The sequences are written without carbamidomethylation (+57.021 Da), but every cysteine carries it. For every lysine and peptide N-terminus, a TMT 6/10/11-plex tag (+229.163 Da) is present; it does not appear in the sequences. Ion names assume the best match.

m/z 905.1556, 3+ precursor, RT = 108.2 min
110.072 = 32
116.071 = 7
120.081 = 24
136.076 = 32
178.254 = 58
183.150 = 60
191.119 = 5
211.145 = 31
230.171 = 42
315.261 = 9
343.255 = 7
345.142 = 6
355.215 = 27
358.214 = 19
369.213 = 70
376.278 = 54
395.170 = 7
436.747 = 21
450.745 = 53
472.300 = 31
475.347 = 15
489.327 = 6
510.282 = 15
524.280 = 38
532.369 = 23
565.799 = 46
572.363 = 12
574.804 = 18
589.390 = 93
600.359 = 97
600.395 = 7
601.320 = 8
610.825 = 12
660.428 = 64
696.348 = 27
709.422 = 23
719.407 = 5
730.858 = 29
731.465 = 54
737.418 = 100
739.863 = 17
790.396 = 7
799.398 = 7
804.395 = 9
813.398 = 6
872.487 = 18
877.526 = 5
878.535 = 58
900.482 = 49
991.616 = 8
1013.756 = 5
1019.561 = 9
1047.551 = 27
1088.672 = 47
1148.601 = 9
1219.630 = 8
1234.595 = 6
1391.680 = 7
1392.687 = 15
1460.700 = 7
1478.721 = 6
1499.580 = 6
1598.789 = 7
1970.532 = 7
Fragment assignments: b4+ 737.42 | b3+ 600.36 | y4+ 589.39 | b4++ 369.21 | y5+ 660.43 | internal PI-CO 183.15 | y7+ 878.54 | y6+ 731.47 | y1+ 376.28 | b5++ 450.75 | b5+ 900.48 | y9+ 1088.67 | b7-H2O++ 565.80 | tag ion 230.17 | b6++ 524.28 | immonium H 110.07 | immonium Y 136.08 | b2+ 472.30 | internal PI 211.15 | b11-H2O++ 730.86 | b10++ 696.35 | b6+ 1047.55 | immonium F 120.08 | y3+ 532.37 | a4+ 709.42 | internal FPI 358.21 | a5+ 872.49 | b7++ 574.80 | b11++ 739.86 | y2+ 475.35 | a3+ 572.36 | b7+ 1148.60 | a1+ 315.26 | a6+ 1019.56 | b12-H2O++ 804.40 | y8+ 991.62 | b8-H2O++ 601.32 | b8+ 1219.63 | b10+ 1391.68 | internal EQH 395.17 | b11-H2O+ 1460.70 | b1+ 343.26 | b12++ 813.40 | b11+ 1478.72 | internal TAGD 345.14 | y12++ 719.41
Proposed peptide: IEQHYFTAGDSFPIFAAGGVK [confident, 99%]
Modifications: only the fixed ones
Chemical formula: C122[13C]8H191N27[15N]2O34
Calculated mass: 2712.4317 Da
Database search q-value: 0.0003
Protein: Nitrilase/cyanide hydratase and apolipoprotein N-acyltransferase (Dhaf_0264, B8G0R3)
Location: 120-140
Observed mass: 2712.445 Da
Order not fixed by the main ion series: none

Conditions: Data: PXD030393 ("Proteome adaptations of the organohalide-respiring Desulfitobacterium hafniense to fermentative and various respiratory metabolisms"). Species of origin: Desulfitobacterium hafniense DCB-2. Recorded for this sample: strain: DCB-2; material: cells; extract: OFF-Gel peptide fraction; fraction: 05. The sample was digested using trypsin. The peptide ions were fragmented by HCD; the mass spectrometer was Orbitrap Fusion Lumos.